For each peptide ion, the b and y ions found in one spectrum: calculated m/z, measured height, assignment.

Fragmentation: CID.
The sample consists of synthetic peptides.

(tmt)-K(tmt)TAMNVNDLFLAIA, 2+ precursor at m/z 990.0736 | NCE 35
587.428 1 b1
609.357 1 b7 2+
666.871 47 b8 2+
723.413 45 b9 2+
796.947 84 b10 2+
853.489 100 b11 2+
889.008 45 b12 2+
945.550 14 b13 2+
1004.596 1 b5
1103.665 3 b6
1217.708 2 b7
1332.735 3 b8
1445.819 3 b9
1592.887 2 b10

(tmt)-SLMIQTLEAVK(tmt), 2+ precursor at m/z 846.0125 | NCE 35
317.202 24 b1
376.276 78 y1
430.286 50 b2
475.344 38 y2
546.381 84 y3
561.327 100 b3
631.373 1 y9 2+
674.411 88 b4
675.424 77 y4
788.508 54 y5
802.469 84 b5
889.556 81 y6
903.517 48 b6
1016.601 46 b7
1017.614 94 y7
1130.698 78 y8
1145.644 82 b8
1216.681 62 b9
1261.739 45 y9
1315.749 62 b10
1374.823 21 y10

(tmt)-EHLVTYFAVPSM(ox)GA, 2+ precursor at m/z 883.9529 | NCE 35
294.112 2 y3
381.144 1 y4
478.197 53 y5
560.305 3 b7 2+
577.265 5 y6
595.824 9 b8 2+
609.356 2 b3
645.358 5 b9 2+
648.302 2 y7
693.885 1 b10 2+
708.424 4 b4
737.401 2 b11 2+
795.371 3 y8
809.472 3 b5
810.918 3 b12 2+
839.429 4 b13 2+
958.434 1 y9
972.535 5 b6
1059.482 1 y10
1119.604 7 b7
1190.641 13 b8
1289.709 100 b9

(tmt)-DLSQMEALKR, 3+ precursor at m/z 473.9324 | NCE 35
175.119 18 y1
208.653 3 y3 2+
244.171 13 y4 2+
303.214 14 y2
308.692 4 y5 2+
345.197 10 b1
374.213 29 y6 2+
416.298 32 y3
438.242 9 y7 2+
458.281 45 b2
481.758 1 y8 2+
487.335 71 y4
538.300 6 y9 2+
545.313 24 b3
616.378 70 y5
623.339 7 b9 2+
673.372 100 b4
747.418 41 y6
804.412 16 b5
875.477 2 y7
933.455 6 b6
1004.492 3 b7
1117.576 2 b8

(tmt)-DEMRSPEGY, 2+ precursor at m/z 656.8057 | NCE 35
239.103 4 y2
345.197 40 b1
381.194 23 b4 2+
424.710 15 b5 2+
465.198 18 y4
473.237 9 b6 2+
474.240 45 b2
484.711 1 y8 2+
537.758 100 b7 2+
552.230 18 y5
566.269 34 b8 2+
605.280 13 b3
708.331 4 y6
761.381 13 b4
839.372 47 y7
848.413 7 b5
968.414 33 y8
1074.509 1 b7

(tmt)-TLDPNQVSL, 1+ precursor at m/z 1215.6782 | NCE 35
444.302 5 b2
559.329 100 b3
560.304 3 y5
657.357 7 y6
770.425 6 b5
772.384 1 y7
885.468 1 y8
898.483 29 b6
997.552 54 b7
1084.584 18 b8

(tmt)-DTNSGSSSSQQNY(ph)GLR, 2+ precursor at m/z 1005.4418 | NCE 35
345.224 18 y3
446.245 3 b2
560.288 11 b3
588.254 4 y4
647.320 9 b4
702.297 7 y5
704.341 8 b5
791.373 12 b6
833.347 2 y15 2+
878.405 12 b7
958.414 9 y7
965.437 100 b8
1045.446 10 y8
1052.469 8 b9
1132.478 9 y9
1180.528 10 b10
1219.510 9 y10
1306.542 6 y11
1308.587 8 b11
1363.564 9 y12
1422.629 4 b12
1450.596 8 y13
1564.639 3 y14
1665.659 18 b13
1835.765 5 b15

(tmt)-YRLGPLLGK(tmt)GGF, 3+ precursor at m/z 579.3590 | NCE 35
166.086 2 y1
223.108 2 y2
275.171 14 b2 2+
280.129 1 y3
319.197 1 y4 2+
331.713 3 b3 2+
347.708 4 y5 2+
360.224 10 b4 2+
393.234 7 b1
404.250 10 y6 2+
408.750 10 b5 2+
460.792 3 y7 2+
465.292 30 b6 2+
509.318 6 y8 2+
521.834 38 b7 2+
537.829 6 y9 2+
549.335 8 b2
550.345 15 b8 2+
594.371 1 y10 2+
637.387 16 y4
662.419 5 b3
672.422 8 y11 2+
694.409 100 y5
719.440 5 b4
728.974 5 b9 2+
757.485 3 b10 2+
785.995 22 b11 2+
807.493 46 y6
816.493 3 b5
920.577 6 y7
929.577 10 b6
1017.629 5 y8
1042.661 6 b7
1074.651 5 y9
1099.682 2 b8
1187.735 3 y10

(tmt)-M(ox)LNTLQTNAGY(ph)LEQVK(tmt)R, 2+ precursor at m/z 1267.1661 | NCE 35
377.206 12 b1
490.290 9 b2
532.377 32 y2
604.333 15 b3
631.445 28 y3
705.380 21 b4
743.884 15 y10 2+
759.504 100 y4
794.408 6 y11 2+
818.464 55 b5
858.438 11 y12 2+
888.546 49 y5
914.980 8 y13 2+
946.523 55 b6
965.503 38 y14 2+
1001.630 63 y6
1022.525 7 y15 2+
1047.571 44 b7
1079.067 30 y16 2+
1161.614 50 b8
1180.110 77 b16 2+
1232.651 52 b9
1244.660 60 y7
1289.672 9 b10
1301.682 47 y8
1372.719 62 y9
1486.762 47 y10
1532.702 20 b11
1587.809 72 y11
1645.786 11 b12
1715.868 11 y12
1774.828 29 b13
1828.952 36 y13
1902.887 13 b14
1930.000 25 y14

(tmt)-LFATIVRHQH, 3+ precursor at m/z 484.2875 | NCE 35
156.077 12 y1
284.135 1 y2
338.686 2 y5 2+
343.254 2 b1
395.228 2 y6 2+
421.194 2 y3
445.751 1 y7 2+
490.323 2 b2
515.834 9 b7 2+
554.804 2 y9 2+
561.360 5 b3
577.295 4 y4
584.364 34 b8 2+
648.393 100 b9 2+
662.407 7 b4
676.364 6 y5
775.492 3 b5
874.560 1 b6

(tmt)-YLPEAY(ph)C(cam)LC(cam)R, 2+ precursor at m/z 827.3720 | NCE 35
335.150 4 y2
393.234 43 b1
506.318 58 b2
574.717 5 y8 2+
603.370 1 b3
608.264 2 y4
631.259 2 y9 2+
732.413 19 b4
803.450 3 b5
851.294 5 y5
922.331 16 y6
1046.480 3 b6
1051.374 4 y7
1148.426 100 y8
1206.510 3 b7
1261.510 23 y9
1319.594 4 b8
1479.625 8 b9

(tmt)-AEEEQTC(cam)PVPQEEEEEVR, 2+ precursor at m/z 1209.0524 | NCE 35
403.230 2 y3
430.250 8 b2
532.273 4 y4
559.292 10 b3
661.315 6 y5
688.335 15 b4
790.358 9 y6
816.394 16 b5
917.441 15 b6
919.400 5 y7
1047.459 1 y8
1058.952 8 y17 2+
1077.472 28 b7
1144.512 100 y9
1174.525 5 b8
1243.580 3 y10
1273.593 58 b9
1340.633 43 y11
1498.704 3 b11
1500.663 17 y12
1601.711 15 y13
1627.747 6 b12
1729.770 7 y14
1756.790 5 b13
1858.812 7 y15
1885.832 3 b14
1987.855 4 y16

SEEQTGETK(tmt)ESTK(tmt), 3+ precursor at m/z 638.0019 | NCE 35
188.642 1 y1 2+
217.082 6 b2
346.124 6 b3
347.203 1 y4 2+
376.276 18 y1
474.183 8 b4
477.323 33 y2
525.832 35 y5 2+
564.355 43 y3
575.231 17 b5
576.355 50 y6 2+
610.304 39 b9 2+
669.387 100 y8 2+
674.825 43 b10 2+
693.398 59 y4
718.341 22 b11 2+
719.911 88 y9 2+
761.295 11 b7
768.865 10 b12 2+
783.941 29 y10 2+
848.462 25 y11 2+
862.342 5 b8